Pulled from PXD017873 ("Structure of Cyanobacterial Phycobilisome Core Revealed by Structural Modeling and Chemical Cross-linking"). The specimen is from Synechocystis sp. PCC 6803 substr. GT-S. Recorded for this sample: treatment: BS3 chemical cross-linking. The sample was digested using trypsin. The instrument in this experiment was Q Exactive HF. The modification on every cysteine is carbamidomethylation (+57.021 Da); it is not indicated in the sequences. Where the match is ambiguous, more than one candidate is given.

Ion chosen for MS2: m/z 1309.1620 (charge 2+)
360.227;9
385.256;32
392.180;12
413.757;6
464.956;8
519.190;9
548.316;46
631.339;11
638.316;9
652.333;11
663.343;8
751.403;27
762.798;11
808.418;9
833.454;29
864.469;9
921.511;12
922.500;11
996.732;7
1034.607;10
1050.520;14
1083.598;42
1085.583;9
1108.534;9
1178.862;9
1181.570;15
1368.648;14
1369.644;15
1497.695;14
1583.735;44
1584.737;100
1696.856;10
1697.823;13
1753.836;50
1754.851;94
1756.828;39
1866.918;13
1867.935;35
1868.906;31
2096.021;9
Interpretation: LFVYEVIGLSQSTMTDGLDYPIR
ID confidence: 99%
Modifications: none | Theoretical neutral mass: 2616.3145 Da | Precursor error: -1.9 ppm | Intensity explained: 50% | Bond coverage: 11 of 22 | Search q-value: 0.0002 | From protein: Ferredoxin--NADP reductase (petH, Q55318) | Location: 20-42 | Stretches of unproven order: L1-V3, Y4-E5, S10-Q11, S12-D16, G17-L18, P21-R23
Interpreted peaks:
- 360.227: b3
- 385.256: y3
- 392.180: int. VYE
- 548.316: y4
- 652.333: b5
- 663.343: y5
- 751.403: b6
- 833.454: y7
- 864.469: b7
- 921.511: b8
- 1034.607: b9
- 1368.648: y12
- 1369.644: y12 M+1
- 1583.735: y14
- 1753.836: y16
- 1754.851: y16 M+1
- 1866.918: y17